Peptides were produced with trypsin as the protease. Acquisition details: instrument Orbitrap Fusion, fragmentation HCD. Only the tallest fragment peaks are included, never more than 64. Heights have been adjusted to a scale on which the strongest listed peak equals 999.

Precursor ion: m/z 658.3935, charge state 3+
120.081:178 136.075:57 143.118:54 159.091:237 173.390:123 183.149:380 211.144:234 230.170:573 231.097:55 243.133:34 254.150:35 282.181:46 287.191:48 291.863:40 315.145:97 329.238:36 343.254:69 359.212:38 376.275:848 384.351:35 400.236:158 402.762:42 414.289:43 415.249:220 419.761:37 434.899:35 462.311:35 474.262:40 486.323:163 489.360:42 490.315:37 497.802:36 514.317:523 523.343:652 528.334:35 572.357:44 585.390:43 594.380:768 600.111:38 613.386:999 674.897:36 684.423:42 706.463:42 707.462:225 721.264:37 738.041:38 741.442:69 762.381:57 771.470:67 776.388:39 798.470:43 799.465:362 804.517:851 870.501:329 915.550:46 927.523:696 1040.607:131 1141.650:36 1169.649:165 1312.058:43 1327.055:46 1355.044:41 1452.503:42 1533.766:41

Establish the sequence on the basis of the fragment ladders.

Precursor m/z = 658.3935, charge = 3+, neutral mass = 1972.159 Da.

The y series is read from the C-terminus and starts from water plus a proton (19.018):
y1 376.275: +357.257 = K(+229.16)
y2 523.343: +147.068 = F
y3 594.380: +71.037 = A
y4 707.462: +113.082 = L/I
y5 804.517: +97.055 = P
From the last y ion to the intact peptide (MH+): 1168.65 = an unread stretch

b series, N-terminal end first, starting from the mass of a proton (1.007):
b1 287.191: +286.184 = G with the terminal +229.16
b2 415.249: +128.058 = Q
b3 514.317: +99.068 = V
b4 613.386: +99.069 = V
b5 799.465: +186.079 = W
b6 870.501: +71.036 = A
b7 927.523: +57.022 = G
b8 1040.607: +113.084 = L/I
b9 1169.649: +129.042 = E

(tmt)-GQVVWAGLEPLAFK(tmt) matches; calculated mass 1972.155 Da. The masses do not tell L from I, so that choice is not read from the ladders.

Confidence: near certain, 99%
Ion assignments:
ion	m/z
Imm-F	120.081
Imm-W	159.091
PL-CO internal	183.149
PL internal	211.144
whole tag	230.170
LE internal	243.133
PLA internal	282.181
b(1)	287.191
WAG internal	315.145
y(1)	376.275
y(5)(2+)	402.762
b(2)	415.249
a(3)	486.323
b(3)	514.317
y(2)	523.343
a(4)	585.390
y(3)	594.380
b(4)	613.386
y(4)	707.462
a(5)	771.470
b(5)	799.465
y(5)	804.517
b(6)	870.501
y(6)-H2O	915.550
b(7)	927.523
b(8)	1040.607
a(9)	1141.650
b(9)	1169.649